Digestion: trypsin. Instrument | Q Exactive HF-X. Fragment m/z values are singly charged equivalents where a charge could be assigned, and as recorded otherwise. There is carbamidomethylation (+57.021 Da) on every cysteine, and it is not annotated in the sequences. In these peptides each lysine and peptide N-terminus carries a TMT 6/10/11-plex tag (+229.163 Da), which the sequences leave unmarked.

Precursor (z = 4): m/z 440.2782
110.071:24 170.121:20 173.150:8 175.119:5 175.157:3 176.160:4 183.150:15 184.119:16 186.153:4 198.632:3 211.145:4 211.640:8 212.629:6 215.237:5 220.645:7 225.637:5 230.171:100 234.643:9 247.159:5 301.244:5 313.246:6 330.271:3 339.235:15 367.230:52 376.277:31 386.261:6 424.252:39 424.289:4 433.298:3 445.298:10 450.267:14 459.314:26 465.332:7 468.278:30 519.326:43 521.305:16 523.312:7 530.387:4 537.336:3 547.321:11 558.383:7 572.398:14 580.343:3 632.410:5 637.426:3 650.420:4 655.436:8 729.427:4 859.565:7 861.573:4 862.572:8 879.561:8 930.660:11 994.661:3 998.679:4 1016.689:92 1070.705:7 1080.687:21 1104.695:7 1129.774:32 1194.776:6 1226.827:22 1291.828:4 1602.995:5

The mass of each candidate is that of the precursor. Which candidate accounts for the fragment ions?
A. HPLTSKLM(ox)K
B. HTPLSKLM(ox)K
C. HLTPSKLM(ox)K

Candidate B: HTPLSKLM(ox)K. The b and y ions that match come to 5 for A, 7 for B and 5 for C.

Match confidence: 0.99
Peak annotations:
230.17  tag ion
1016.69  y5-64
367.23  b1
1129.77  y6-64
376.28  y1
468.28  b2
459.31  y2-64
110.07  imm(H)
1226.83  y7-64
1080.69  y5
184.12  b1(2+)
339.24  a1
450.27  b2-18
572.40  y3-64
547.32  b3-18
234.64  b2(2+)
655.44  int. PLSK
1104.70  b6-18
523.31  y2
558.38  int. LSK
225.64  b2-18(2+)
537.34  a3